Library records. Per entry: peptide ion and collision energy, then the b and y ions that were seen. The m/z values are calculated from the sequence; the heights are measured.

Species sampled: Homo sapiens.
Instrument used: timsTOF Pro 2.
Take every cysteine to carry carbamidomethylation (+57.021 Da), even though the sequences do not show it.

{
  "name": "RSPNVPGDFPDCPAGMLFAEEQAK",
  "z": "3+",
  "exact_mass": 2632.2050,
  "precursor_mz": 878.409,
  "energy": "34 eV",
  "productMz": [1663.745,1567.696,1451.666,1342.584,1291.635,1208.538,1182.554,1144.509,1123.545,1079.988,1067.527,1066.524,1040.461,1015.467,979.948,970.474,935.483,906.414,905.911,849.872,832.376,823.406,822.399,784.352,755.841,726.336,720.322,675.331,671.796,651.357,646.321,604.294,591.781,562.276,554.305,534.267,485.741,475.251,455.236,412.206],
  "h": [27,10,22,66,39,27,45,32,41,49,40,38,61,36,30,39,65,59,35,71,72,62,51,73,77,67,42,31,62,45,100,71,89,30,88,46,46,50,31,70],
  "annotation": ["y15+","b15+","y13+","b12+","y12+","b22++","b11+","b21++","y10+","b20++","b10+","y9+","y19++","b19++","b18++","b9+","y8+","b17++","y16++","b16++","y15++","b8+","y7+","b15++","b14++","y13++","b13++","y6+","b12++","b6+","y12++","y5+","b11++","y10++","b5+","b10++","b9++","y4+","b4+","b8++"]
}

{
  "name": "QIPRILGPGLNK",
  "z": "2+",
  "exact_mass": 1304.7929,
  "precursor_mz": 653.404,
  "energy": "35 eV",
  "productMz": [1177.742,1159.695,1064.657,1045.652,967.605,932.568,875.546,811.504,778.493,721.472,698.420,608.388,585.336,528.314,495.304,431.261,374.240,261.156,242.150],
  "h": [3,43,59,93,29,52,33,11,73,68,58,20,100,34,33,45,39,45,26],
  "annotation": ["y11+","b11+","y10+","b10+","y9+","b9+","b8+","y8+","b7+","b6+","y7+","b5+","y6+","y5+","b4+","y4+","y3+","y2+","b2+"]
}

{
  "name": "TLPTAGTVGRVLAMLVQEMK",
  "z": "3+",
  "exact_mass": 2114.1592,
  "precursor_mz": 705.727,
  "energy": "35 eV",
  "productMz": [1161.637,951.021,902.495,878.447,851.971,816.452,787.941,747.407,737.418,687.883,634.323,535.254,484.277,407.196],
  "h": [47,47,59,59,86,58,59,26,100,68,19,48,36,60],
  "annotation": ["y10+","y18++","y17++","y7+","y16++","y15++","y14++","y6+","y13++","y12++","y5+","y4+","b5+","y3+"]
}

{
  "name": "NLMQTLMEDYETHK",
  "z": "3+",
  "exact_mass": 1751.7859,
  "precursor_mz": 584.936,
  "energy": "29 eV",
  "productMz": [1266.567,1165.519,1052.435,921.395,832.406,819.879,792.352,763.337,701.365,697.816,677.325,633.787,583.263,526.721,514.262,487.233,284.172,228.134],
  "h": [33,42,58,39,18,64,100,63,25,58,56,83,50,79,56,84,47,74],
  "annotation": ["y10+","y9+","y8+","y7+","b7+","y13++","y6+","y12++","b6+","y11++","y5+","y10++","y9++","y8++","y4+","b4+","y2+","b2+"]
}

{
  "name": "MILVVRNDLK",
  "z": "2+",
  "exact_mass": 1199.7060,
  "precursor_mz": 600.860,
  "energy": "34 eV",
  "productMz": [1069.673,1054.608,956.589,941.524,843.505,826.497,744.436,645.368,489.267,260.197],
  "h": [52,63,100,63,43,61,42,92,53,46],
  "annotation": ["y9+","b9+","y8+","b8+","y7+","b7+","y6+","y5+","y4+","y2+"]
}

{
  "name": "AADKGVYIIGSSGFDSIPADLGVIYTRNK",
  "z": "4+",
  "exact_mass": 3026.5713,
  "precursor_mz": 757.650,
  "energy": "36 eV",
  "productMz": [1346.743,1321.695,1219.632,1178.653,1105.576,1063.626,1049.034,1020.523,988.546,977.007,950.542,933.491,931.525,893.520,831.446,818.441,794.452,773.933,741.367,730.417,705.357,681.368,673.875,625.349,610.320,589.830,542.293,538.293,518.305,494.777,466.266,443.225,417.257,409.724],
  "h": [20,11,11,8,13,4,20,9,21,33,25,19,12,9,16,41,15,16,16,6,17,20,100,38,26,30,20,34,20,21,30,17,19,23],
  "annotation": ["y12+","y25++","b13+","y10+","y21++","y9+","y20++","y19++","b10+","y18++","y8+","y17++","b9+","y7+","y15++","b8+","y6+","y14++","b15++","y13++","b7+","y5+","y12++","y11++","b13++","y10++","b6+","b11++","y4+","b10++","b9++","b5+","y3+","b8++"]
}

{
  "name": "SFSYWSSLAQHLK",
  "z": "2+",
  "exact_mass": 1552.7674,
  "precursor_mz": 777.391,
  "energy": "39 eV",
  "productMz": [1319.674,1232.642,1069.579,1029.468,883.500,796.468,709.436,671.282,596.352,525.314,397.256,322.140],
  "h": [10,38,39,11,100,44,24,35,35,21,34,40],
  "annotation": ["y11+","y10+","y9+","b9+","y8+","y7+","y6+","b5+","y5+","y4+","y3+","b3+"]
}

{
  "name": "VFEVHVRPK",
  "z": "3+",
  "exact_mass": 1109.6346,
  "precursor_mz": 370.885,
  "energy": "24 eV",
  "productMz": [864.505,735.462,636.394,506.290,499.335,475.255,432.756,400.267,244.166],
  "h": [39,39,47,62,47,37,100,63,58],
  "annotation": ["y7+","y6+","y5+","y8++","y4+","b4+","y7++","y3+","y2+"]
}

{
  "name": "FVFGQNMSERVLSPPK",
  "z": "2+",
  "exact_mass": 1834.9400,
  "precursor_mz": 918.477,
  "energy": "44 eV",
  "productMz": [1408.704,1257.662,1040.451,796.504,640.403,579.293,428.250,341.218,247.144],
  "h": [47,48,14,62,71,57,45,100,54],
  "annotation": ["b12+","y11+","b9+","y7+","y6+","b5+","y4+","y3+","b2+"]
}

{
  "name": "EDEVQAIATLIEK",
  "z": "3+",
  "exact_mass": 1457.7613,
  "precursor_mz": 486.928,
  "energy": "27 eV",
  "productMz": [858.529,787.492,674.408,672.284,603.371,601.246,473.188,374.119],
  "h": [41,46,57,39,37,39,100,51],
  "annotation": ["y8+","y7+","y6+","b6+","y5+","b5+","b4+","b3+"]
}

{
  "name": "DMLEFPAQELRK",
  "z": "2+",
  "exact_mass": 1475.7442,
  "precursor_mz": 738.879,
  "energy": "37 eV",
  "productMz": [1230.684,1117.600,988.557,841.489,744.436,733.323,673.399,636.270,545.341,489.201,416.298,360.159,247.075],
  "h": [14,51,39,91,34,47,88,42,31,100,41,55,58],
  "annotation": ["y10+","y9+","y8+","y7+","y6+","b6+","y5+","b5+","y4+","b4+","y3+","b3+","b2+"]
}